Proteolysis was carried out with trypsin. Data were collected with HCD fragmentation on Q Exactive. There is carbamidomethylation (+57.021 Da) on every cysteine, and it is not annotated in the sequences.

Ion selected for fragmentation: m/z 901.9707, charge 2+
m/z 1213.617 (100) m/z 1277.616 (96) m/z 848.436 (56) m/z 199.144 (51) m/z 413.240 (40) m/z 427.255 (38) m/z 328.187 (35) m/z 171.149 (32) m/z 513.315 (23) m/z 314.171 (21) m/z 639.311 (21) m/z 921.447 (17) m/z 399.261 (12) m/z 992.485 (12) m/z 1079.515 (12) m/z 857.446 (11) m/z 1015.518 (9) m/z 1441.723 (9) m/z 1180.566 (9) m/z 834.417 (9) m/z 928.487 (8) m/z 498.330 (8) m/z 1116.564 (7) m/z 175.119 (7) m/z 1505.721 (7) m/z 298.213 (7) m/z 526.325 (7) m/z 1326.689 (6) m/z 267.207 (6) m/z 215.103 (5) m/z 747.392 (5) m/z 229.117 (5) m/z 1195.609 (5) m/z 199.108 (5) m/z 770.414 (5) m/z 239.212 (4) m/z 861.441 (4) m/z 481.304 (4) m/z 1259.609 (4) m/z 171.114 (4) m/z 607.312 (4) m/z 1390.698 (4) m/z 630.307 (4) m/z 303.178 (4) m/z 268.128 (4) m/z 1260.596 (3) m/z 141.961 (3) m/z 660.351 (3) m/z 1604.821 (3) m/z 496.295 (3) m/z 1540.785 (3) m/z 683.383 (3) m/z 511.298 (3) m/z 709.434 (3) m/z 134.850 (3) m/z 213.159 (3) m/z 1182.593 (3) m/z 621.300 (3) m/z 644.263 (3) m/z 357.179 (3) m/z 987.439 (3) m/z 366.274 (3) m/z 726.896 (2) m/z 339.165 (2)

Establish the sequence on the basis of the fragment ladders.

For the precursor at m/z 901.9707 in charge state 2+, the neutral mass is 1801.927 Da.

y series, read from the C-terminus, starting from water plus a proton (19.018):
y1 175.119: +156.101 = R
y2 303.178: +128.059 = Q
y4 513.315: +210.137 = perhaps L/I + P (order unknown)
y5 660.351: +147.036 = M(+15.99)
y7 834.417: +174.066 = perhaps S + S
y8 921.447: +87.030 = S
y9 992.485: +71.038 = A
y10 1079.515: +87.030 = S
y11 1180.566: +101.051 = T
y12 1277.616: +97.050 = P
y13 1390.698: +113.082 = L/I
y14 1505.721: +115.023 = D
Intact peptide (MH+) less the final y ion: 297.21 = residues left unassigned

b ions in order from the N-terminus, measured from a proton (1.007):
b2 199.144: +198.137 = perhaps V + V
b3 298.213: +99.069 = V
b4 413.240: +115.027 = D
b5 526.325: +113.085 = L/I

Reading, N- to C-terminus: [198.137 Da]VDLPTSAS[174.066 Da]M[Oxidation][210.137 Da]QR (unresolved stretches are given as masses). I and L are not distinguished.

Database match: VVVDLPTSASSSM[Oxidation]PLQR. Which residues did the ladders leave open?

198.137: VV, 198.137 by calculation
174.066: SS, 174.064 by calculation
210.137: PL, 210.137 by calculation
Whole peptide: calculated 1801.924 Da, measured 1801.927.

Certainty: very high
Identified fragments:
ion	m/z
y1	175.119
y2	303.178
y4	513.315
y5	660.351
y7	834.417
y8	921.447
y9	992.485
y10	1079.515
y11	1180.566
y12	1277.616
y12^2+	639.311
y13	1390.698
y14	1505.721
b2	199.144
b3	298.213
b4	413.240
b5	526.325
y6-CH4SO	683.383
y7-CH4SO	770.414
y8-CH4SO	857.446
y9-CH4SO	928.487
y10-CH4SO	1015.518
y11-CH4SO	1116.564
y12-CH4SO	1213.617
y12-H2O	1259.609
y12-NH3	1260.596
y12-CH4SO^2+	607.312
y12-H2O^2+	630.307
y14-CH4SO	1441.723
a2	171.149
a5	498.330
int. PT-CO	171.114
int. PT	199.108
int. VD	215.103
int. DL	229.117
int. VVD	314.171
int. VDL	328.187
int. PTSA	357.179
int. VVDL	427.255